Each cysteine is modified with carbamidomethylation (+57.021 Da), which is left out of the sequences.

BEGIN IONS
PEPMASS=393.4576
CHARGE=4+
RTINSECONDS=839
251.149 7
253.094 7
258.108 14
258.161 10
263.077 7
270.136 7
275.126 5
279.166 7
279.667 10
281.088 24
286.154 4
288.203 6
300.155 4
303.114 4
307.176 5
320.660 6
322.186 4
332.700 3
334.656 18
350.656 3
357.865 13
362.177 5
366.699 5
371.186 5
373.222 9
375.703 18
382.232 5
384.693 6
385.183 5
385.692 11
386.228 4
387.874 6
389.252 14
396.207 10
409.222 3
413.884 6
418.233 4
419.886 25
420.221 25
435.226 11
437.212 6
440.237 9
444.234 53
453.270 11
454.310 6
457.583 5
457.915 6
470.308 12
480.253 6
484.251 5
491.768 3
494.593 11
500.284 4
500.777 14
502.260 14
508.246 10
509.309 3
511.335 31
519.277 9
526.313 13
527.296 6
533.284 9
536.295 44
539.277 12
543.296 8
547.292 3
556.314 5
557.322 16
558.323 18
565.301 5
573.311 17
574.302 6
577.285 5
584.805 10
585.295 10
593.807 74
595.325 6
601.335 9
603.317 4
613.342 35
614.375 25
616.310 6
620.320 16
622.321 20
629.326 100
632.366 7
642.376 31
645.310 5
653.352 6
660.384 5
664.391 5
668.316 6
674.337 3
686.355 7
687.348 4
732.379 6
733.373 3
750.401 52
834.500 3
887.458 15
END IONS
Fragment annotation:
288.203 → y(2)
389.252 → y(3)
526.313 → y(4)
613.342 → y(5)
307.176 → y(5)^2+
750.401 → y(6)
375.703 → y(6)^2+
887.458 → y(7)
444.234 → y(7)^2+
500.777 → y(8)^2+
536.295 → y(9)^2+
357.865 → y(9)^3+
593.807 → y(10)^2+
396.207 → y(10)^3+
629.326 → y(11)^2+
419.886 → y(11)^3+
457.583 → y(12)^3+
733.373 → y(6)-NH3
366.699 → y(6)-H2O^2+
435.226 → y(7)-H2O^2+
491.768 → y(8)-H2O^2+
584.805 → y(10)-H2O^2+
585.295 → y(10)-NH3^2+
620.320 → y(11)-H2O^2+
251.149 → int LH
258.108 → int ADA
275.126 → int HH
300.155 → int IAD
322.186 → int ALH
437.212 → int DALH
420.221 → y(11)^3+ isotope
457.915 → y(12)^3+ isotope
Best match: AEIADALHHSHTLR
Probability correct: 99%
Formula: C67H107N23O21
Calculated mass: 1569.8012 Da
Share of listed intensity explained: 52%
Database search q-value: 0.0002
Neutral mass: 1569.801 Da
Stretches of unproven order: A1-E2, L13-R14

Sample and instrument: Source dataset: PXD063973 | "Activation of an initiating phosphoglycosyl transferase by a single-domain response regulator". The biological source of the sample is Myxococcus xanthus DK 1622. Sample details: strain: DK1622 background; material: cells. Digestion of the proteins employed trypsin. Instrument = Orbitrap Exploris 480; fragmentation = HCD.